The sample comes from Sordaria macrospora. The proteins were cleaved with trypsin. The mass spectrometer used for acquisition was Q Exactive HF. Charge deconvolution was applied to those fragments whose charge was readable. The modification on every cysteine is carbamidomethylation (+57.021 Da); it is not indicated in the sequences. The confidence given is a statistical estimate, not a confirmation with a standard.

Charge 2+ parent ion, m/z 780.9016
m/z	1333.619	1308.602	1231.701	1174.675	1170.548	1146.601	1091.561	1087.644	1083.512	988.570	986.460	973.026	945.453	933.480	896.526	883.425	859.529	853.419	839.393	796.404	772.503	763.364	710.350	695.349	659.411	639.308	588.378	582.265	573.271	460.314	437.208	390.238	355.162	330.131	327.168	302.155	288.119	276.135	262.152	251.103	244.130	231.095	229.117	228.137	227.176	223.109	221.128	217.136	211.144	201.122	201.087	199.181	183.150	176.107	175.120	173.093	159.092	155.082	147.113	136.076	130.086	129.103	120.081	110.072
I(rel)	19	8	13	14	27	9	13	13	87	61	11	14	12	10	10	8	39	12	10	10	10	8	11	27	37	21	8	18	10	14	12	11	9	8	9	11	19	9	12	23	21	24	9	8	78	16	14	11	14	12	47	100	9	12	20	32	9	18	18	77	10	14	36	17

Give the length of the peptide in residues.
15 residues long.

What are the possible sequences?
AEEGSVESIAQSLLK (confidence 90%)

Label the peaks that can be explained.
- y1 +K, 147.113
- y4 +SLL, 460.314
- y5 +Q, 588.378
- y6 +A, 659.411
- y7 +I, 772.503
- y8 +S, 859.529
- y9 +E, 988.570
- y10 +V, 1087.644
- y11 +S, 1174.675
- y12 +G, 1231.701
- b2 +AE, 201.087
- b3 +E, 330.131
- y1-H2O, 129.103
- y1-NH3, 130.086
- b11-H2O, 1083.512
- a2, 173.093
- int GSV, 244.130

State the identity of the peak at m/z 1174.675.
At m/z 1174.675 the ion is y11, which denotes the last 11 residues (SVESIAQSLLK), charge 1+.

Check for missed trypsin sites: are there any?
Zero missed sites.